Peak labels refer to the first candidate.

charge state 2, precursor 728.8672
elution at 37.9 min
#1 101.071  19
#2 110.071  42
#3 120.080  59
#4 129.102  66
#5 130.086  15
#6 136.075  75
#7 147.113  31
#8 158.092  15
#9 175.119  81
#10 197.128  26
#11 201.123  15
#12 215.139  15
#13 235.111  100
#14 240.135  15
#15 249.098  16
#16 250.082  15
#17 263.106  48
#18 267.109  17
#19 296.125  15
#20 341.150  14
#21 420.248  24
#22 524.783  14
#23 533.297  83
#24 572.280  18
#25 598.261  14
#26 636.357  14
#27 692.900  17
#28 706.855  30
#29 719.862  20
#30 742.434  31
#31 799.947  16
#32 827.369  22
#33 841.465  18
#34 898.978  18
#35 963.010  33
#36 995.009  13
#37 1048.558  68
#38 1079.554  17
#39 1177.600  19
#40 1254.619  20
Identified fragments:
175.119: y1 +R
420.248: y6^2
533.297: y8^2 +PE
263.106: b2 +M(+31.99)V
158.092: y1-NH3
1048.558: y8-NH3
524.783: y8-NH3^2
1177.600: y9-NH3
235.111: a2
719.862: parent-H2O^2
120.080: imm. F
Top candidate: M(+31.99)VEPERIFTFR (prob. 40%) / something else (prob. 60%)

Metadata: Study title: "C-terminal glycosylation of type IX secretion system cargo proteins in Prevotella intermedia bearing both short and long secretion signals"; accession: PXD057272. Organism of origin: Prevotella intermedia ATCC 25611 = DSM 20706. Enzyme: trypsin. Note that the instrument was Orbitrap Fusion Lumos.